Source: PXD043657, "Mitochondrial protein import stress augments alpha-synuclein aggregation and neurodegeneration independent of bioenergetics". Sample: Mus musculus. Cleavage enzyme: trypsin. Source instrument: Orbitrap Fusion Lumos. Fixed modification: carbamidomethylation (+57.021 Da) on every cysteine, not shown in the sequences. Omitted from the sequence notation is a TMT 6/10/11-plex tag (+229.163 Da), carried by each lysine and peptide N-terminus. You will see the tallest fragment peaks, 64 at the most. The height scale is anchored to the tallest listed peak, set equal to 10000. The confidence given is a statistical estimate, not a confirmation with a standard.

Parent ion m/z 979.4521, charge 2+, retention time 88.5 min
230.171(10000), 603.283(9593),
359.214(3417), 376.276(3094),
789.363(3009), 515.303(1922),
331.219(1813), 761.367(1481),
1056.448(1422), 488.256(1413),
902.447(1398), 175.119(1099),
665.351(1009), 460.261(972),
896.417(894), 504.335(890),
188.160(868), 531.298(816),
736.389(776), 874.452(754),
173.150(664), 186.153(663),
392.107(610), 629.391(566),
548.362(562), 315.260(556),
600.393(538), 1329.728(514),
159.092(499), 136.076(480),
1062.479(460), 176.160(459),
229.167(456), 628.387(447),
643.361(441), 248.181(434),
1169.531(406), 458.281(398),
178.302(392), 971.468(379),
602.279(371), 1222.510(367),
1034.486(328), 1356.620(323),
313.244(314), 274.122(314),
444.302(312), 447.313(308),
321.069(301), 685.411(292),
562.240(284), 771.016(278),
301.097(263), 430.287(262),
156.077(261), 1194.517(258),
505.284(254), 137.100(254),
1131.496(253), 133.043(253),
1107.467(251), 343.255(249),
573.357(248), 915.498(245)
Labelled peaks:
133.043: imm C(cam)
159.092: imm W
230.171: cleaved tag
274.122: internal IC
321.069: internal CC
331.219: a1
359.214: b1
376.276: y1
392.107: internal CCA
460.261: a2
488.256: b2
603.283: b3
665.351: y3
736.389: y4
761.367: a4
789.363: b4
874.452: a5
896.417: y5
902.447: b5
1034.486: a6
1056.448: y6
1062.479: b6
1169.531: y7
1194.517: a7
1222.510: b7
Leading candidate: EEDWICCACQ[Deamidated]K
How sure: 0.98
Lower-ranked matches: none in contention
Elemental formula: C76[13C]8H130N18[15N]2O27S3; Monoisotopic mass: 1956.8786 Da; Matched intensity: 71%; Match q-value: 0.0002; From protein: Myelin-associated oligodendrocyte basic protein (Mobp, Q9D2P8); Protein positions: 57-67; Species: Mus musculus